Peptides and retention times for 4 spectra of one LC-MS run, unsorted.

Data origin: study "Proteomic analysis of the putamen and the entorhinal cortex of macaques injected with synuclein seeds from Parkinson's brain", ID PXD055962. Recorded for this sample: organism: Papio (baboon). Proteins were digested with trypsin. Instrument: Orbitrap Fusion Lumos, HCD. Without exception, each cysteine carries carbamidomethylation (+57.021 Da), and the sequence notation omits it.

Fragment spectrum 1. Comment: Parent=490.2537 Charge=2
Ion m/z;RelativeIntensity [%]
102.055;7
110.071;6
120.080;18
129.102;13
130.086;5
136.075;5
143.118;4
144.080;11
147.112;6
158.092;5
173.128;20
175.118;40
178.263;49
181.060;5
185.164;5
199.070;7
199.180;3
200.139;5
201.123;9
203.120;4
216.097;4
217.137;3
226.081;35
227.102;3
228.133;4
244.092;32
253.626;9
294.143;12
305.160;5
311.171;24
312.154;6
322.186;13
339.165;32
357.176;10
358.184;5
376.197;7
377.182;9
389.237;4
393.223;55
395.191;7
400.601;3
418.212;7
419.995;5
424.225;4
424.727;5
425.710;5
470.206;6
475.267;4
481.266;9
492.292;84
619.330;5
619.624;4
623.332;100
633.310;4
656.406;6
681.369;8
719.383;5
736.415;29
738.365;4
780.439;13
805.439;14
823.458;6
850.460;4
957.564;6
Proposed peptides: {"ENIMVAFR": "very strong"}
Identified fragments: 175.118 = y(1)+, 322.186 = y(2)+, 393.223 = y(3)+, 492.292 = y(4)+, 623.332 = y(5)+, 736.415 = y(6)+, 850.460 = y(7)+, 244.092 = b(2)+, 357.176 = b(3)+, 158.092 = y(1)-NH3+, 305.160 = y(2)-NH3+, 376.197 = y(3)-NH3+, 475.267 = y(4)-NH3+, 719.383 = y(6)-NH3+, 226.081 = b(2)-H2O+, 339.165 = b(3)-H2O+, 470.206 = b(4)-H2O+, 102.055 = a(1)+, 216.097 = a(2)+, 200.139 = internal-NI-CO, 228.133 = internal-NI, 120.080 = F immonium
RT: 50.2 min

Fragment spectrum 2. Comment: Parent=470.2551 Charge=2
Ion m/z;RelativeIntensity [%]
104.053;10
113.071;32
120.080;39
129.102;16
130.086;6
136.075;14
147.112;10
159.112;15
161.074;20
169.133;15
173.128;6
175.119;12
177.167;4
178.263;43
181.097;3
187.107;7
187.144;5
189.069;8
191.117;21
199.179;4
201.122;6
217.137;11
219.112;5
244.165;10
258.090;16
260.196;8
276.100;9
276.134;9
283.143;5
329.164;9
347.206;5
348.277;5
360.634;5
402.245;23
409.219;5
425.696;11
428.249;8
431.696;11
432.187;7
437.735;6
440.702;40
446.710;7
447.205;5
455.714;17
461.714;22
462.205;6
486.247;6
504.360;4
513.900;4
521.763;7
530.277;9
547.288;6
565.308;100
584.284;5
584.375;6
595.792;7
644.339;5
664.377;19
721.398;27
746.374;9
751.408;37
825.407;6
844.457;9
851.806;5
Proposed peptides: {"AFGVGVAYR": "very strong"}
Identified fragments: 175.119 = y(1)+, 409.219 = y(3)+, 565.308 = y(5)+, 664.377 = y(6)+, 721.398 = y(7)+, 219.112 = b(2)+, 276.134 = b(3)+, 191.117 = a(2)+, 120.080 = F immonium, 136.075 = Y immonium
RT: 41.8 min

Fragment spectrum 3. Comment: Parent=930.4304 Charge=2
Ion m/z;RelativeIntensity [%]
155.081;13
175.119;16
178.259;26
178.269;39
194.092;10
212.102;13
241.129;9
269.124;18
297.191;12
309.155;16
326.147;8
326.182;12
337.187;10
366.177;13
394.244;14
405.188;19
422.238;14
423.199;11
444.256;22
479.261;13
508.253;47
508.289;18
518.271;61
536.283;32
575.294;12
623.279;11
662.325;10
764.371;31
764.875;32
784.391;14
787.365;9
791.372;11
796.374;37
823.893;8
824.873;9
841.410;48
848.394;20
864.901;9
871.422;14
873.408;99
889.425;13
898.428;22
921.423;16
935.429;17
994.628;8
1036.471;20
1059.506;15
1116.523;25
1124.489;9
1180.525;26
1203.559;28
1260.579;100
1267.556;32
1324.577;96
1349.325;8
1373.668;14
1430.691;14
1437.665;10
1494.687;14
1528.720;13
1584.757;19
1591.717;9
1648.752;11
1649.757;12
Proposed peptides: {"GGPGPGLGSGSTSGPADSVM[Oxidation]R": "very strong"}
Identified fragments: 175.119 = y(1)+, 508.253 = y(4)+, 623.279 = y(5)+, 791.372 = y(7)+, 848.394 = y(8)+, 935.429 = y(9)+, 1036.471 = y(10)+, 1180.525 = y(12)+, 1267.556 = y(13)+, 1324.577 = y(14)+, 1437.665 = y(15)+, 1494.687 = y(16)+, 1591.717 = y(17)+, 796.374 = y(17)++, 1648.752 = y(18)+, 824.873 = y(18)++, 873.408 = y(19)++, 212.102 = b(3)+, 269.124 = b(4)+, 366.177 = b(5)+, 423.199 = b(6)+, 536.283 = b(7)+, 444.256 = y(4)-CH4SO+, 784.391 = y(8)-CH4SO+, 871.422 = y(9)-CH4SO+, 1059.506 = y(11)-CH4SO+, 1116.523 = y(12)-CH4SO+, 1203.559 = y(13)-CH4SO+, 1260.579 = y(14)-CH4SO+, 1373.668 = y(15)-CH4SO+, 1430.691 = y(16)-CH4SO+, 764.371 = y(17)-CH4SO++, 787.365 = y(17)-H2O++, 1584.757 = y(18)-CH4SO+, 841.410 = y(19)-CH4SO++, 864.901 = y(19)-NH3++, 194.092 = b(3)-H2O+, 405.188 = b(6)-H2O+, 518.271 = b(7)-H2O+, 575.294 = b(8)-H2O+, 662.325 = b(9)-H2O+, 241.129 = a(4)+, 508.289 = a(7)+, 898.428 = precursor-CH4SO++, 921.423 = precursor-H2O++, 155.081 = internal-GP, 309.155 = internal-GPGP, 422.238 = internal-PGPGL, 479.261 = internal-PGPGLG, 764.875 = y(17)-CH4SO++ iso1, 1649.757 = y(18)+ iso1
RT: 35.9 min

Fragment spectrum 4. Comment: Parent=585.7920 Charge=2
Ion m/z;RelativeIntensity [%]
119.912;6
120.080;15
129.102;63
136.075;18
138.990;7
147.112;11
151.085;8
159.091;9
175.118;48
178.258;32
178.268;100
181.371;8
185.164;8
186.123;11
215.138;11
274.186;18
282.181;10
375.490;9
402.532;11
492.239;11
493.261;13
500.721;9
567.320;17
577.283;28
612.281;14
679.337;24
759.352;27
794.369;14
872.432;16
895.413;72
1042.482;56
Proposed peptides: {"KFTDFEEVR": "very strong"}
Identified fragments: 175.118 = y(1)+, 274.186 = y(2)+, 679.337 = y(5)+, 794.369 = y(6)+, 895.413 = y(7)+, 1042.482 = y(8)+, 492.239 = b(4)+, 577.283 = precursor-NH3++, 120.080 = F immonium
RT: 35.9 min